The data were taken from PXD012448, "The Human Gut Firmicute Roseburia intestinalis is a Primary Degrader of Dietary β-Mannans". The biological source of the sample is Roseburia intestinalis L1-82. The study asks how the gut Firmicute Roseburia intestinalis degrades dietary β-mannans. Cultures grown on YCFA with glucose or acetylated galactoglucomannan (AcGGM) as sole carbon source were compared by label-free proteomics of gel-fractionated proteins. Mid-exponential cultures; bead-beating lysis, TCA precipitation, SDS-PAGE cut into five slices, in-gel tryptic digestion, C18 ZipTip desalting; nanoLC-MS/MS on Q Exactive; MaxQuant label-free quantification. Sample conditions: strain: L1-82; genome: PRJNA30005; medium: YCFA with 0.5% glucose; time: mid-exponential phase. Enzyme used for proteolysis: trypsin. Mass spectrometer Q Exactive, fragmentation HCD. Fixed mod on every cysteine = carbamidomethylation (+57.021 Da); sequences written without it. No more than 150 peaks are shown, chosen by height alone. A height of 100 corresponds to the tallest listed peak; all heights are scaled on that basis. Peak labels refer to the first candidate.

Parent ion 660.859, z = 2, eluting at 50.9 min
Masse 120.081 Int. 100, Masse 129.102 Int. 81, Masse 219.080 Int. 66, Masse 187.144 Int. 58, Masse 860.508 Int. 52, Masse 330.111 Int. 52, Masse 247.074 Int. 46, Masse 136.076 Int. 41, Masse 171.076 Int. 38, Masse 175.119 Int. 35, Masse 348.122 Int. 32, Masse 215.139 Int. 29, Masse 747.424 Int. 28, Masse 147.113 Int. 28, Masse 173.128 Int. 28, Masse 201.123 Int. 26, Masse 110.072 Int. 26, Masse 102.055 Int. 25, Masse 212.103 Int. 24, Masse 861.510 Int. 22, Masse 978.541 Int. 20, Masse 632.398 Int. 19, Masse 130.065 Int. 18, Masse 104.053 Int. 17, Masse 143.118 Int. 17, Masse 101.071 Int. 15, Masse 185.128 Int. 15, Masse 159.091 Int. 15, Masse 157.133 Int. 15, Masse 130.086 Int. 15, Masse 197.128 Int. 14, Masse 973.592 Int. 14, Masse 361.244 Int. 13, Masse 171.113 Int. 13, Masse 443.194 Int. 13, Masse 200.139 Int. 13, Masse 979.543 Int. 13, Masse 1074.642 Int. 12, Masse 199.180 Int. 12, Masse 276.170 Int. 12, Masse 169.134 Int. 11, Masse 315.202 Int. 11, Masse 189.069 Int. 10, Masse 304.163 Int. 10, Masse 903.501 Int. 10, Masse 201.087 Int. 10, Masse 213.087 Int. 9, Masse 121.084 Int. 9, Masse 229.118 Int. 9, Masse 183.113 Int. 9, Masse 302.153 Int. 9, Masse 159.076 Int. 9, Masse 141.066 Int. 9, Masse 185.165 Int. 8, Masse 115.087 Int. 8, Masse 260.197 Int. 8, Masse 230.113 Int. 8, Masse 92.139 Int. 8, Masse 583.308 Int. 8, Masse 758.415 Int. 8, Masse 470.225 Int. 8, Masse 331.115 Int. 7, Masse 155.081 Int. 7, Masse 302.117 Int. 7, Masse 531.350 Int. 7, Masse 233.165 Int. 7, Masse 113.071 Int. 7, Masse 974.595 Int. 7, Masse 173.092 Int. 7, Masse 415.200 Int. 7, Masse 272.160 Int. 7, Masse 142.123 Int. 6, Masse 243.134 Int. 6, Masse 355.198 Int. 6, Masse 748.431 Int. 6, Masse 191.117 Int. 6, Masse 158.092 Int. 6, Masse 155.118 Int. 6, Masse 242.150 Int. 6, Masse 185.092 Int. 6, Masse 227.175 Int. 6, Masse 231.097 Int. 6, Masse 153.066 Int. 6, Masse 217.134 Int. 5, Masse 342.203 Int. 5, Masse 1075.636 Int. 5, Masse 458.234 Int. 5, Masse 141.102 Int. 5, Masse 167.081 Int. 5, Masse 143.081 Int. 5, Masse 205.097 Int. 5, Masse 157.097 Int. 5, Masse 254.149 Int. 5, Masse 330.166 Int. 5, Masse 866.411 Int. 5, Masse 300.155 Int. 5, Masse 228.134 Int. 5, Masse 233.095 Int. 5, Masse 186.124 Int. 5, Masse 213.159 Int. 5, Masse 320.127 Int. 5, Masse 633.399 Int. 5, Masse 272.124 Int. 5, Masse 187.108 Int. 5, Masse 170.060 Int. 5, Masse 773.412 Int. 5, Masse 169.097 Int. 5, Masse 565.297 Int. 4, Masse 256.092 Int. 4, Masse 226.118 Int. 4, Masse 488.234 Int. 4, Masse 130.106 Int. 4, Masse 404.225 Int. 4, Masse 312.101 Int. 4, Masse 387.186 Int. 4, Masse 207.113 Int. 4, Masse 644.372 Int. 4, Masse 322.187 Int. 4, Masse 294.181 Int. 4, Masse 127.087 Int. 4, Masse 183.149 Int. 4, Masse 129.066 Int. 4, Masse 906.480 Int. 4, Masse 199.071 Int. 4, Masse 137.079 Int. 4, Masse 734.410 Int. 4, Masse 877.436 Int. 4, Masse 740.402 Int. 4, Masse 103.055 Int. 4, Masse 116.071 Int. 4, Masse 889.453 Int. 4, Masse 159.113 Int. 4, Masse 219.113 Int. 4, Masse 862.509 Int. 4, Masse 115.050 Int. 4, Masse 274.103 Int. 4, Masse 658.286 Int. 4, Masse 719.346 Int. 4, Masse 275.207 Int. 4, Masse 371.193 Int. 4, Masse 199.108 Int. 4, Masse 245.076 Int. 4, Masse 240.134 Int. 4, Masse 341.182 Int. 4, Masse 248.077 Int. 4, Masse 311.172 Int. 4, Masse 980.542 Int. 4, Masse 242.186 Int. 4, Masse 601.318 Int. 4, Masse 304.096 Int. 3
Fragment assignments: 129.102 [y1-H2O], 219.080 [a2], 860.508 [y8], 330.111 [b3-H2O], 247.074 [b2], 348.122 [b3], 747.424 [y7], 147.113 [y1], 861.510 [y8 M+1], 632.398 [y6], 104.053 [Imm-M], 130.086 [y1-NH3], 973.592 [y9], 361.244 [y3], 443.194 [b4-H2O], 1074.642 [y10], 260.197 [y2], 331.115 [b3-H2O M+1], 531.350 [y5], 974.595 [y9 M+1], 272.160 [int(TGL)], 748.431 [y7 M+1], 342.203 [int(ILD)], 1075.636 [y10 M+1], 254.149 [int(TGL-H2O)], 330.166 [int(LDT)], 320.127 [a3], 633.399 [y6 M+1], 256.092 [int(DTG-H2O)], 130.106 [y1-H2O M+1], 387.186 [int(LDTG)], 862.509 [y8 M+2], 274.103 [int(DTG)], 248.077 [b2 M+1], 242.186 [y2-H2O]
Top hit: DMTILDTGLTIK
How sure: 99%
Other contenders: none close
Modifications: none
Elemental formula: C57H101N13O20S
Theoretical neutral mass: 1319.7007 Da
Bond coverage: 9 of 11
Order taken from the database: D1-M2, G8-L9